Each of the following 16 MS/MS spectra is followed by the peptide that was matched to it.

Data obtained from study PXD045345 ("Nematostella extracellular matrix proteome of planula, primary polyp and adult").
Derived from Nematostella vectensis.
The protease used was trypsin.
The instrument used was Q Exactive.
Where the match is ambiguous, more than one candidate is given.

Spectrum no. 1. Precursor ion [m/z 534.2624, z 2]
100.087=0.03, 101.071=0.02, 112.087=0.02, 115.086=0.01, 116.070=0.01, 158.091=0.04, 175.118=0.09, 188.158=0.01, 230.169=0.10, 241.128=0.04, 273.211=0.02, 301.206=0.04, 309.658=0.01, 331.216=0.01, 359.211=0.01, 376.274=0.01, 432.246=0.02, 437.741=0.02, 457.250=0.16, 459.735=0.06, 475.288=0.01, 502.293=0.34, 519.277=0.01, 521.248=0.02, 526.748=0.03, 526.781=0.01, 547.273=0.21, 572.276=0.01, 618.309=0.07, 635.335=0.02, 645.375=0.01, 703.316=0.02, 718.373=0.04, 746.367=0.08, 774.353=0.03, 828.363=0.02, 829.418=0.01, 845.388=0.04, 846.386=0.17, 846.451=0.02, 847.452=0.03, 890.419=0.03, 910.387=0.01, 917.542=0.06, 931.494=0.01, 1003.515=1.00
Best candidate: (+229.16)-AMDAQM(+15.99)R - 99%
Peak labels: 101.07: immonium Q, 112.09: immonium R-NH3, 158.09: y1-NH3, 175.12: y1, 230.17: tag ion, 273.21: a1, 301.21: b1, 432.25: b2, 457.25: y4-CH4SO, 519.28: a3, 521.25: y4, 547.27: b3, 572.28: y5-CH4SO, 618.31: b4, 703.32: y6-CH4SO, 718.37: a5, 746.37: b5

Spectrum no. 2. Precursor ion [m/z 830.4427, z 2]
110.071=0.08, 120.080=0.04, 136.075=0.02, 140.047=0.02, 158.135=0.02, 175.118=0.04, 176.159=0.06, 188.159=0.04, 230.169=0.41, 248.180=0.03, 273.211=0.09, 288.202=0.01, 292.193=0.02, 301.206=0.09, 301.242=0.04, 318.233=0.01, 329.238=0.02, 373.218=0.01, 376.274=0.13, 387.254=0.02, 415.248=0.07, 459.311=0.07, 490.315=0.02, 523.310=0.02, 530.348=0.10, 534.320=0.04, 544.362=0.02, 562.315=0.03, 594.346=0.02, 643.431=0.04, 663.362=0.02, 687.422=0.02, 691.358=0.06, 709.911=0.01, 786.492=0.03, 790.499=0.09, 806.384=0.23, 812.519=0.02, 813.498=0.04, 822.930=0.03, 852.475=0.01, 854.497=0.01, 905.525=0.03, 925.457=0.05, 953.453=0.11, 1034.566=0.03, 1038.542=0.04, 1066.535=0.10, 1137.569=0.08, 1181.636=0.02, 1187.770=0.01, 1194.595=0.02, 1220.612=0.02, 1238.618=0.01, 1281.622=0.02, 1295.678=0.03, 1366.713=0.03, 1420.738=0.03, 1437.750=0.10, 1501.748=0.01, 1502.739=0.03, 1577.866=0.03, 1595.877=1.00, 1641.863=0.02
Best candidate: (+229.16)-ANFEDFIAM(+15.99)K(+229.16) - 99%
Peak labels: 120.08: immonium F, 230.17: tag ion, 273.21: a1, 301.21: b1, 376.27: y1, 387.25: a2, 415.25: b2, 459.31: y2-CH4SO, 523.31: y2, 530.35: y3-CH4SO, 534.32: a3, 562.32: b3, 594.35: y3, 643.43: y4-CH4SO, 663.36: a4, 691.36: b4, 790.50: y5-CH4SO, 806.38: b5, 854.50: y5, 905.53: y6-CH4SO, 925.46: a6, 953.45: b6, 1034.57: y7-CH4SO, 1038.54: a7, 1066.54: b7, 1137.57: b8, 1181.64: y8-CH4SO, 1220.61: b9-CH4SO, 1295.68: y9-CH4SO

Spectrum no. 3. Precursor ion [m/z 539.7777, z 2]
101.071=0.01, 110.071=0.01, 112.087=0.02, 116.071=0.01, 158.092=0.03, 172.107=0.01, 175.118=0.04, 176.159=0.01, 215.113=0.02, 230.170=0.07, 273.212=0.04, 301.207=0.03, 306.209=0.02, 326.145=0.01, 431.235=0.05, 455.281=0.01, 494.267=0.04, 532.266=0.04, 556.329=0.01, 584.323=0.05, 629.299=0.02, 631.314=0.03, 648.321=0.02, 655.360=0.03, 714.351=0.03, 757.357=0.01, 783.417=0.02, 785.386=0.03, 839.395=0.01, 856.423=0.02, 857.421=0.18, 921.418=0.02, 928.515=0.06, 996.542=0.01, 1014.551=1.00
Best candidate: (+229.16)-AM(+15.99)AEAQGR - 90%
Peak labels: 101.07: immonium Q, 112.09: immonium R-NH3, 158.09: y1-NH3, 175.12: y1, 215.11: y2-NH3, 230.17: tag ion, 273.21: a1, 301.21: b1, 431.24: y4, 455.28: b3-CH4SO, 584.32: b4-CH4SO, 631.31: y6, 648.32: b4, 655.36: b5-CH4SO, 714.35: y7-CH4SO, 783.42: b6-CH4SO

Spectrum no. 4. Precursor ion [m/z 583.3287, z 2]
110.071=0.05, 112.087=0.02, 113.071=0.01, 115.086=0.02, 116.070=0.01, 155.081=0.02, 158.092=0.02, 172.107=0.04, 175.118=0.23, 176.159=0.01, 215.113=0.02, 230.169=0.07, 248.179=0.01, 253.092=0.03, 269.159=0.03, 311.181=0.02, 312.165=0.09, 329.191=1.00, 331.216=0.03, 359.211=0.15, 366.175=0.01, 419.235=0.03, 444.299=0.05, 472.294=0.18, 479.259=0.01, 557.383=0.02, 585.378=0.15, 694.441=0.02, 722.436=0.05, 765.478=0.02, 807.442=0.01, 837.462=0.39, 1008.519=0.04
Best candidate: (+229.16)-EIIHDPGR - 99%
Peak labels: 110.07: immonium H, 112.09: immonium R-NH3, 155.08: int(PG), 158.09: y1-NH3, 175.12: y1, 215.11: y2-NH3, 230.17: tag ion, 253.09: int(HD), 311.18: y3-H2O, 312.17: y3-NH3, 329.19: y3, 331.22: a1, 359.21: b1, 366.18: int(IHD), 419.24: b5++, 444.30: a2, 472.29: b2, 479.26: int(IIHD), 557.38: a3, 585.38: b3, 694.44: a4, 722.44: b4, 807.44: y7, 837.46: b5

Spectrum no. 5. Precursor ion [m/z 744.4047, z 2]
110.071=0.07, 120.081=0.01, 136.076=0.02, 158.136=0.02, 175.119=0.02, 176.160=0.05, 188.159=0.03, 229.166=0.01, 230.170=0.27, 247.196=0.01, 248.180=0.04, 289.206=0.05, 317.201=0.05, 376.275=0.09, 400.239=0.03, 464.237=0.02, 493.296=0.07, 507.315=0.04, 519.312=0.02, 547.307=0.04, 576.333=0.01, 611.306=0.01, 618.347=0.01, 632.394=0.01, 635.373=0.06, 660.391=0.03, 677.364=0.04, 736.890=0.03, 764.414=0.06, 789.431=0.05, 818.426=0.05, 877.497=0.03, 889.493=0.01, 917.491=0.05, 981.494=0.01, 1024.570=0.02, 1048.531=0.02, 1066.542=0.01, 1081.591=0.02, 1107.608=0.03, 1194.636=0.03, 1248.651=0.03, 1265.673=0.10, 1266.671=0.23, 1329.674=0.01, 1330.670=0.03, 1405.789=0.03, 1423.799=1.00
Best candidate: (+229.16)-SM(+15.99)FLEQMK(+229.16) - 99%
Peak labels: 120.08: immonium F, 230.17: tag ion, 289.21: a1, 317.20: b1, 376.28: y1, 400.24: b2-CH4SO, 464.24: b2, 507.32: y2, 547.31: b3-CH4SO, 611.31: b3, 618.35: y3-NH3, 635.37: y3, 660.39: b4-CH4SO, 764.41: y4, 789.43: b5-CH4SO, 877.50: y5, 917.49: b6-CH4SO, 981.49: b6, 1024.57: y6, 1048.53: b7-CH4SO, 1107.61: y7-CH4SO

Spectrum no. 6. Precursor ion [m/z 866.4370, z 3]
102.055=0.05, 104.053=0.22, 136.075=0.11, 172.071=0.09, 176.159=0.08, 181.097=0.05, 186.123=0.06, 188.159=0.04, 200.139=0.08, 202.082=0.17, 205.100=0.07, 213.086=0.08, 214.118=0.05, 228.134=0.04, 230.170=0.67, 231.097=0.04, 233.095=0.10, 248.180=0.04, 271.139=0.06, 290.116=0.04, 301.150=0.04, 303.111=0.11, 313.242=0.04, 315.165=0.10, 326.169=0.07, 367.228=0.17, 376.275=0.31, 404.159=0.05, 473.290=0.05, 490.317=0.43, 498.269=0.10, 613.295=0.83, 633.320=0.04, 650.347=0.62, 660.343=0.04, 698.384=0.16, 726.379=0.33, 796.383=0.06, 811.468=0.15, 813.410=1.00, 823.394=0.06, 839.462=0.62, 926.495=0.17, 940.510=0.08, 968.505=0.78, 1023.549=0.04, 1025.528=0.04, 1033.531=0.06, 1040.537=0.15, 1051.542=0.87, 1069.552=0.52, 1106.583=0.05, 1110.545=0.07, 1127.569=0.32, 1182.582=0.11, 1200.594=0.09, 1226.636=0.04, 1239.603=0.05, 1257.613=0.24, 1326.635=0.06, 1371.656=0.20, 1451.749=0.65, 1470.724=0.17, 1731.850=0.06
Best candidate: (+229.16)-HMDIIETMGNVSNIYC(+57.02)NK(+229.16) - 99%
Peak labels: 102.06: immonium E, 104.05: immonium M, 136.08: immonium Y, 172.07: int(GN), 186.12: int(NV-CO), 200.14: int(NI-CO), 202.08: int(SN), 205.10: int(TM-CO), 213.09: int(ET-H2O), 214.12: int(NV), 228.13: int(NI), 230.17: tag ion, 231.10: int(ET), 233.10: int(TM), 271.14: int(GNV), 290.12: int(TMG), 301.15: int(NVS), 303.11: int(MGN), 315.17: int(SNI), 367.23: b1, 376.28: y1, 404.16: int(TMGN), 473.29: y2-NH3, 490.32: y2, 498.27: b2, 613.30: b3, 633.32: y3-NH3, 650.35: y3, 698.38: a4, 726.38: b4, 796.38: y4-NH3, 811.47: a5, 813.41: y4, 839.46: b5, 926.50: y5, 940.51: a6, 968.51: b6, 1040.54: y6, 1051.54: b7-H2O, 1069.55: b7, 1110.55: y7-NH3, 1127.57: y7, 1182.58: b8-H2O, 1200.59: b8, 1226.64: y8, 1239.60: b9-H2O, 1257.61: b9, 1371.66: b10, 1470.72: b11

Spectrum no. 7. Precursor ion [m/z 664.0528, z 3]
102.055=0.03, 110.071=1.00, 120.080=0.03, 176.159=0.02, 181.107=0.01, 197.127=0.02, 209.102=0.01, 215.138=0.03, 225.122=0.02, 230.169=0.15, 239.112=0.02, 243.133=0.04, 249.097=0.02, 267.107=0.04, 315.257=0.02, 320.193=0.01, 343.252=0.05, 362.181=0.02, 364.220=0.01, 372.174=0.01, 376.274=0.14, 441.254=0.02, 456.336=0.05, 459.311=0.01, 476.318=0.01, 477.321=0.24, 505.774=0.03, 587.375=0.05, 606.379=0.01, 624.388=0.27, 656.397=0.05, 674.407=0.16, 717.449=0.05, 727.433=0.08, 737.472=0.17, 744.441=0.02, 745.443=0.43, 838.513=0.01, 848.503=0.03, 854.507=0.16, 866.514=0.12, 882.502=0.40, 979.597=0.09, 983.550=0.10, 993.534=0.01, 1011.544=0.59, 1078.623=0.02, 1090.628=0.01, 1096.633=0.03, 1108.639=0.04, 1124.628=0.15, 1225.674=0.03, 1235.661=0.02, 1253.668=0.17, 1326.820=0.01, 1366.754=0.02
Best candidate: (+229.16)-LIMSAHELELFTK(+229.16) - 99%
Peak labels: 102.06: immonium E, 110.07: immonium H, 120.08: immonium F, 181.11: int(AH-CO), 209.10: int(AH), 215.14: int(EL-CO), 225.12: int(EL-H2O), 230.17: tag ion, 239.11: int(HE-CO), 243.13: int(EL), 249.10: int(HE-H2O), 267.11: int(HE), 315.26: a1, 343.25: b1, 372.17: int(ELE), 376.27: y1, 456.34: b2, 459.31: y2-H2O, 477.32: y2, 587.38: b3, 606.38: y3-H2O, 624.39: y3, 656.40: b4-H2O, 674.41: b4, 717.45: a5, 727.43: b5-H2O, 737.47: y4, 745.44: b5, 848.50: y5-H2O, 854.51: a6, 866.51: y5, 882.50: b6, 979.60: y6, 983.55: a7, 993.53: b7-H2O, 1011.54: b7, 1090.63: y7-H2O, 1096.63: a8, 1108.64: y7, 1124.63: b8, 1225.67: a9, 1235.66: b9-H2O, 1253.67: b9, 1366.75: b10

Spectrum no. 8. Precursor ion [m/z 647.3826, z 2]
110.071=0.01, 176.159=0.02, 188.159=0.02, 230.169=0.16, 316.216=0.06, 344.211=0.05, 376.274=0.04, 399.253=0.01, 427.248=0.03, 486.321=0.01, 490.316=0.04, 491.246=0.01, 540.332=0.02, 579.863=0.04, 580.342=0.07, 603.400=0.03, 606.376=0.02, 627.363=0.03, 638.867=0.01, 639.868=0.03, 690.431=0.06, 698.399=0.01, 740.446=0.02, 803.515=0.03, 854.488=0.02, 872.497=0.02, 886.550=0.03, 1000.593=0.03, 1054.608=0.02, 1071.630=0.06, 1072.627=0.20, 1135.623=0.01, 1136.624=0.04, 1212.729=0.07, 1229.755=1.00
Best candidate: (+229.16)-NM(+15.99)LSLNK(+229.16) - 90%
Peak labels: 230.17: tag ion, 316.22: a1, 344.21: b1, 376.27: y1, 427.25: b2-CH4SO, 490.32: y2, 491.25: b2, 540.33: b3-CH4SO, 603.40: y3, 627.36: b4-CH4SO, 638.87: precursor-NH3++, 690.43: y4, 740.45: b5-CH4SO, 803.52: y5, 854.49: b6-CH4SO, 886.55: y6-CH4SO

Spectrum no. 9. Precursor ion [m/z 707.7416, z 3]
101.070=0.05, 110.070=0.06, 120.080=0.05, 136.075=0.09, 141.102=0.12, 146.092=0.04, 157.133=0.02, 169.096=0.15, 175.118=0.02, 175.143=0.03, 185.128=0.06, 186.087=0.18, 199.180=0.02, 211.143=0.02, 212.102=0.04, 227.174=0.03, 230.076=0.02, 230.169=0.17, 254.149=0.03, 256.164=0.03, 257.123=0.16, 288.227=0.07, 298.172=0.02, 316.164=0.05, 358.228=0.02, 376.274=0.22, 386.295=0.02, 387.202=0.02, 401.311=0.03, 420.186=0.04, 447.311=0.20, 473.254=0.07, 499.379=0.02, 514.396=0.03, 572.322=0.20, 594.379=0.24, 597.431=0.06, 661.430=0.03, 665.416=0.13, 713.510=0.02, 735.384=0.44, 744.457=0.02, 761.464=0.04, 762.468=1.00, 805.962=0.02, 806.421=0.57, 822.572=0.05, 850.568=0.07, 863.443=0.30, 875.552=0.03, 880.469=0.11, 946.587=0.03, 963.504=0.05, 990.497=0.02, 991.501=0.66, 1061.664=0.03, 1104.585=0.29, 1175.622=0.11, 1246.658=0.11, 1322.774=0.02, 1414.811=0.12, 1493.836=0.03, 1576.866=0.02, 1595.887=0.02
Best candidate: (+229.16)-QDVYAGQLAAIPAFAK(+229.16) - 99%
Peak labels: 101.07: immonium Q, 120.08: immonium F, 136.08: immonium Y, 141.10: int(PA-CO), 157.13: int(LA-CO), 169.10: int(PA), 185.13: int(LA), 186.09: int(GQ), 211.14: int(IP), 230.17: tag ion, 256.16: int(LAA), 257.12: int(AGQ), 316.16: int(PAF), 358.23: b1, 376.27: y1, 387.20: int(PAFA), 420.19: int(YAGQ), 447.31: y2, 473.25: b2, 572.32: b3, 594.38: y3, 665.42: y4, 735.38: b4, 762.47: y5, 806.42: b5, 863.44: b6, 875.55: y6, 946.59: y7, 963.50: a7, 991.50: b7, 1104.59: b8, 1175.62: b9, 1246.66: b10

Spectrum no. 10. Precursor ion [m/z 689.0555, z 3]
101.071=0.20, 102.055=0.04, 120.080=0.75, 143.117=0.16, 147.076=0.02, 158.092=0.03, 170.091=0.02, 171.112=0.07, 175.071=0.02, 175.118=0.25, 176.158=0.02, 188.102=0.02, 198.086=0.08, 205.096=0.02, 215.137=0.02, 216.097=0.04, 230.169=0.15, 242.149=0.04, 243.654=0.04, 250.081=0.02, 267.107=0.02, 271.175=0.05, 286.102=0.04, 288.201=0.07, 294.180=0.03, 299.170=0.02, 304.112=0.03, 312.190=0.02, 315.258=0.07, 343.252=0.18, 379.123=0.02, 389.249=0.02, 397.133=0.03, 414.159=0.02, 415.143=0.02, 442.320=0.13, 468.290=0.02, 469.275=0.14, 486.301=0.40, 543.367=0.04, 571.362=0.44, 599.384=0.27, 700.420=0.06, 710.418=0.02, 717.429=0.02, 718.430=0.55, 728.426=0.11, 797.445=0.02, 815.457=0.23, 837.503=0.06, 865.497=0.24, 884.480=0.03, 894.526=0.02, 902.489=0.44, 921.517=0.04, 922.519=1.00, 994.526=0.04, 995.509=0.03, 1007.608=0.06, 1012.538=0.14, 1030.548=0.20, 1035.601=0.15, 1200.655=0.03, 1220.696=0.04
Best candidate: (+229.16)-IVEFFGIQSSELPTIR - 99%
Peak labels: 101.07: immonium Q, 102.06: immonium E, 120.08: immonium F, 143.12: int(GI-CO), 147.08: int(SS-CO), 158.09: y1-NH3, 171.11: int(GI), 175.07: int(SS), 175.12: y1, 188.10: int(QS-CO), 198.09: int(QS-H2O), 205.10: int(FG), 215.14: int(TI), 216.10: int(QS), 230.17: tag ion, 242.15: int(IQ), 243.65: y4++, 271.18: y2-NH3, 286.10: int(SSE-H2O), 288.20: y2, 294.18: int(LPT-H2O), 299.17: int(GIQ), 304.11: int(SSE), 312.19: int(LPT), 315.26: a1, 343.25: b1, 389.25: y3, 442.32: b2, 468.29: y4-H2O, 469.28: y4-NH3, 486.30: y4, 543.37: a3, 571.36: b3, 599.38: y5, 700.42: b4-H2O, 710.42: y6-H2O, 718.43: b4, 728.43: y6, 797.45: y7-H2O, 815.46: y7, 837.50: a5, 865.50: b5, 884.48: y8-H2O, 894.53: a6, 902.49: y8, 922.52: b6, 1007.61: a7, 1012.54: y9-H2O, 1030.55: y9, 1035.60: b7, 1200.66: y11

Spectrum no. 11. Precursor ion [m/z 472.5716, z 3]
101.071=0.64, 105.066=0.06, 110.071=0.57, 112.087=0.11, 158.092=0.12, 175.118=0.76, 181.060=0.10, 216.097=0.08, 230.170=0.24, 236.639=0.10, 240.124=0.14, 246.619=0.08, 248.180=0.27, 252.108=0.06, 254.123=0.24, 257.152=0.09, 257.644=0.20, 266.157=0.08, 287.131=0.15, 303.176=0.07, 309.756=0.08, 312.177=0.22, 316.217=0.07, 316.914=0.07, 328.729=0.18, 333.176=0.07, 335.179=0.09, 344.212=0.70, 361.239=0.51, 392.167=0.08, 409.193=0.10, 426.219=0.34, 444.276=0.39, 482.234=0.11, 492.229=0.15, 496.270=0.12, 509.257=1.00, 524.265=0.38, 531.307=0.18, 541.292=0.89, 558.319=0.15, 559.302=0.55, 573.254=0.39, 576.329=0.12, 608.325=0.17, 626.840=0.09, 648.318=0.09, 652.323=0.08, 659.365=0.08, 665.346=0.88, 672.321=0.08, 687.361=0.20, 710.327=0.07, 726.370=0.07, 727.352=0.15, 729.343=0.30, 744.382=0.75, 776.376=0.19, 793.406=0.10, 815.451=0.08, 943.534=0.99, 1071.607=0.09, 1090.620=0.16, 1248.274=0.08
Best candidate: (+229.16)-NQSQGVM(+15.99)NHR - 99%
Peak labels: 101.07: immonium Q, 110.07: immonium H, 112.09: immonium R-NH3, 158.09: y1-NH3, 175.12: y1, 216.10: int(QS), 230.17: tag ion, 252.11: int(NH), 287.13: y4++, 312.18: y2, 316.22: a1, 344.21: b1, 409.19: y3-NH3, 426.22: y3, 444.28: a2, 509.26: y4-CH4SO, 531.31: a3, 541.29: b3-H2O, 559.30: b3, 573.25: y4, 608.33: y5-CH4SO, 659.37: a4, 665.35: y6-CH4SO, 672.32: y5, 687.36: b4, 726.37: b5-H2O, 727.35: b5-NH3, 729.34: y6, 744.38: b5, 793.41: y7-CH4SO

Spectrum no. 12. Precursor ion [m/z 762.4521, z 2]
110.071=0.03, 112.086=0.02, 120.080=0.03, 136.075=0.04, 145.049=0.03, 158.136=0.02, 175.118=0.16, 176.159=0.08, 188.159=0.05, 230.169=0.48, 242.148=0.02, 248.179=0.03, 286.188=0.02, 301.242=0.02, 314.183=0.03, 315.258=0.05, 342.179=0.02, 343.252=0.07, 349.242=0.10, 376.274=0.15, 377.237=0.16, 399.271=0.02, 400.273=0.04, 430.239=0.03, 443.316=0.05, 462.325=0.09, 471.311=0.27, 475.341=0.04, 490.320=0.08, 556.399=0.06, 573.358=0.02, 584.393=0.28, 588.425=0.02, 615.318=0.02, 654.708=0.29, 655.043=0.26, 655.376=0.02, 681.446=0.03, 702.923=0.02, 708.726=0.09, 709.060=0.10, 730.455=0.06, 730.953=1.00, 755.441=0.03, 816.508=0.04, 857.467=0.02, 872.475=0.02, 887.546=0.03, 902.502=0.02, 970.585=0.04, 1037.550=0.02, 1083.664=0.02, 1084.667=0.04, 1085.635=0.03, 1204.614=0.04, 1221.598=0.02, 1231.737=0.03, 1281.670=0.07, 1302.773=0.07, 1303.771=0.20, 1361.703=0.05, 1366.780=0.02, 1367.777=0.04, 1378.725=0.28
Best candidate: (+229.16)-FIM(+15.99)AGGNLVK(+229.16) - 90%
Peak labels: 120.08: immonium F, 230.17: tag ion, 349.24: a1, 376.27: y1, 377.24: b1, 462.33: a2, 475.34: y2, 490.32: b2, 573.36: b3-CH4SO, 588.43: y3, 730.46: precursor-CH4SO++, 816.51: y6, 872.48: b7-CH4SO, 887.55: y7, 970.59: y8-CH4SO, 1083.66: y9-CH4SO

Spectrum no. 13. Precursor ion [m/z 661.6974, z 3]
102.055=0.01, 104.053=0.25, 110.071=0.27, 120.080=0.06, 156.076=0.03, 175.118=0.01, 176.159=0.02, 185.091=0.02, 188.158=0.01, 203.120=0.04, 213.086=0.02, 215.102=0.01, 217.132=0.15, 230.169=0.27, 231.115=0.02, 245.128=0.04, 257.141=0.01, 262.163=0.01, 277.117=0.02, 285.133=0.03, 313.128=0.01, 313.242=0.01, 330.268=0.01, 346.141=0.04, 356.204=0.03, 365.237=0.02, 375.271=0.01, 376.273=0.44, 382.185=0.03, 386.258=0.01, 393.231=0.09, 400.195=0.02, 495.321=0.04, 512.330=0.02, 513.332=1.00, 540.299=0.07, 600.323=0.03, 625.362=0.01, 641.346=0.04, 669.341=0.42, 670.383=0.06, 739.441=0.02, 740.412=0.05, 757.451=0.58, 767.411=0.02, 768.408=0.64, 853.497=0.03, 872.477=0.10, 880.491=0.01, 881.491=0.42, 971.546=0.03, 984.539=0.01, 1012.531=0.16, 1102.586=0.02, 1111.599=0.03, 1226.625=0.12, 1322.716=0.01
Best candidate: (+229.16)-YFEVIMVDPFHK(+229.16) - 99%
Peak labels: 102.06: immonium E, 104.05: immonium M, 110.07: immonium H, 120.08: immonium F, 185.09: int(DP-CO), 203.12: int(MV-CO), 213.09: int(DP), 215.10: int(VD), 217.13: int(PF-CO), 230.17: tag ion, 231.12: int(MV), 245.13: int(PF), 277.12: int(FE), 285.13: int(FH), 346.14: int(MVD), 365.24: a1, 376.27: y1, 382.19: int(PFH), 393.23: b1, 495.32: y2-H2O, 513.33: y2, 540.30: b2, 641.35: a3, 669.34: b3, 739.44: y4-H2O, 740.41: a4, 757.45: y4, 768.41: b4, 853.50: a5, 872.48: y5, 881.49: b5, 971.55: y6, 984.54: a6, 1012.53: b6, 1102.59: y7, 1111.60: b7, 1226.63: b8

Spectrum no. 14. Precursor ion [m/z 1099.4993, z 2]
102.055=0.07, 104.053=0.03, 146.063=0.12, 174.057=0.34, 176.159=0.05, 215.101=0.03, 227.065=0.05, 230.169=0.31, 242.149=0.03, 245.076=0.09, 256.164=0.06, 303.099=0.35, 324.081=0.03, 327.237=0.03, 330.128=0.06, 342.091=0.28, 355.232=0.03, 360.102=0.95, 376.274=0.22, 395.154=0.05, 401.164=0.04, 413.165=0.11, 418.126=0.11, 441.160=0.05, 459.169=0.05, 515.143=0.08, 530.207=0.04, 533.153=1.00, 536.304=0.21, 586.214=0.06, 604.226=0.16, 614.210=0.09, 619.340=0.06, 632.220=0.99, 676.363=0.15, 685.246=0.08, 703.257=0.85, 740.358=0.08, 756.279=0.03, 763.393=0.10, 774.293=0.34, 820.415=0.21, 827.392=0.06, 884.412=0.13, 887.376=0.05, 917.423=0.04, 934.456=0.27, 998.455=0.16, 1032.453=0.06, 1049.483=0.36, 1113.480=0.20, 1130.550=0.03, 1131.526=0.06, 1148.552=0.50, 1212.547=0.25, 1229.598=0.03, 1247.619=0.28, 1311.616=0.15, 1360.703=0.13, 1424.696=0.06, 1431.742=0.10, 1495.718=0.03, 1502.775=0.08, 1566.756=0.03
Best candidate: (+42.01)-MEDDVAALVVDNGSGM(+15.99)C(+57.02)K(+229.16) - 99%
Peak labels: 102.06: immonium E, 104.05: immonium M, 146.06: a1, 174.06: b1, 215.10: int(DV), 227.07: int(ED-H2O), 230.17: tag ion, 242.15: int(VAA), 245.08: int(ED), 256.16: int(AAL), 303.10: b2, 330.13: int(DDV), 342.09: int(EDD-H2O), 355.23: int(VAAL), 360.10: int(EDD), 376.27: y1, 401.16: int(DDVA), 418.13: b3, 459.17: int(EDDV), 515.14: b4-H2O, 533.15: b4, 536.30: y2, 604.23: a5, 614.21: b5-H2O, 619.34: y3-CH4SO, 632.22: b5, 676.36: y4-CH4SO, 685.25: b6-H2O, 703.26: b6, 740.36: y4, 756.28: b7-H2O, 763.39: y5-CH4SO, 774.29: b7, 820.42: y6-CH4SO, 827.39: y5, 884.41: y6, 887.38: b8, 934.46: y7-CH4SO, 998.46: y7, 1049.48: y8-CH4SO, 1113.48: y8, 1148.55: y9-CH4SO, 1212.55: y9, 1247.62: y10-CH4SO, 1311.62: y10, 1360.70: y11-CH4SO, 1424.70: y11, 1431.74: y12-CH4SO, 1502.78: y13-CH4SO

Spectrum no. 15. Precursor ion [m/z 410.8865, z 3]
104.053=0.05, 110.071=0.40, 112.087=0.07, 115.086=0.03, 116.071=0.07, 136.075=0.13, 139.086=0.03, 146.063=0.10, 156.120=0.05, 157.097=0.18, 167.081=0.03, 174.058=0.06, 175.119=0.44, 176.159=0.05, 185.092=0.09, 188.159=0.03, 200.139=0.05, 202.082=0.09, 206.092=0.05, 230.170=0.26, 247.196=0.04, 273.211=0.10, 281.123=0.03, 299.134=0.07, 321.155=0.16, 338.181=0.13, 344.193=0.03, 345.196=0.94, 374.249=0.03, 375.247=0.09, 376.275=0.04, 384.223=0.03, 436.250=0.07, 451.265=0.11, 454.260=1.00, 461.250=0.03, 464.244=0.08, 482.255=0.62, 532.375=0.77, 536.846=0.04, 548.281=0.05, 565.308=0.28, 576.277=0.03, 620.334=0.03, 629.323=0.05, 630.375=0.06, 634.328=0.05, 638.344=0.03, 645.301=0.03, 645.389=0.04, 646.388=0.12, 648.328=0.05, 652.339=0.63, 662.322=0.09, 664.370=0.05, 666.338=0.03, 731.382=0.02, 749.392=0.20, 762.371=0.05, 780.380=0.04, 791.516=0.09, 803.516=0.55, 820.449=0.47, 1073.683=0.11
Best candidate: (+229.16)-DHPSNIYR - 99%
Peak labels: 110.07: immonium H, 112.09: immonium R-NH3, 136.08: immonium Y, 157.10: int(PS-CO), 167.08: int(PS-H2O), 175.12: y1, 185.09: int(PS), 202.08: int(SN), 230.17: tag ion, 281.12: int(PSN-H2O), 299.13: int(PSN), 321.16: y2-NH3, 338.18: y2, 345.20: b1, 451.27: y3, 454.26: a2, 464.24: b2-H2O, 482.26: b2, 548.28: y4-NH3, 565.31: y4, 634.33: y5-H2O, 638.34: a4, 648.33: b4-H2O, 652.34: y5, 666.34: b4, 731.38: y6-H2O, 749.39: y6, 762.37: b5-H2O, 780.38: b5

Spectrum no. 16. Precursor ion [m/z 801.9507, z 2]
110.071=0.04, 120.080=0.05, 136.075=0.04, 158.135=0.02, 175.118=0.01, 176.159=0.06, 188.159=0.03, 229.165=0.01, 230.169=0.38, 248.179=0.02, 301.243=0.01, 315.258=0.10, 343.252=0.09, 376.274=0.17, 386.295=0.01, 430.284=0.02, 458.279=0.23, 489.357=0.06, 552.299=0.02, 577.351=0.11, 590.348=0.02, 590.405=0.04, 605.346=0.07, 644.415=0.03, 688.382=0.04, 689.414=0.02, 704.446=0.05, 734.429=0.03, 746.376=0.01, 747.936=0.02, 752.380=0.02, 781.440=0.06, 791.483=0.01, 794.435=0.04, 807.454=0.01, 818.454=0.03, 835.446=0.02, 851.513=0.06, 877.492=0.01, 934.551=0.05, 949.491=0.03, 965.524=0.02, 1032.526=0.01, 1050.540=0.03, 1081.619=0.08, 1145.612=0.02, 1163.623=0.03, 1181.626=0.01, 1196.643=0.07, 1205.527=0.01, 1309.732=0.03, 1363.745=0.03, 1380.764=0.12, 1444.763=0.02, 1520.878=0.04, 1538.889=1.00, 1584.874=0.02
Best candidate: (+229.16)-IDFM(+15.99)FNTLK(+229.16) - 99%
Peak labels: 120.08: immonium F, 230.17: tag ion, 315.26: a1, 343.25: b1, 376.27: y1, 430.28: a2, 458.28: b2, 489.36: y2, 577.35: a3, 590.41: y3, 605.35: b3, 688.38: b4-CH4SO, 704.45: y4, 752.38: b4, 835.45: b5-CH4SO, 851.51: y5, 934.55: y6-CH4SO, 949.49: b6-CH4SO, 1050.54: b7-CH4SO, 1081.62: y7-CH4SO, 1145.61: y7, 1163.62: b8-CH4SO, 1196.64: y8-CH4SO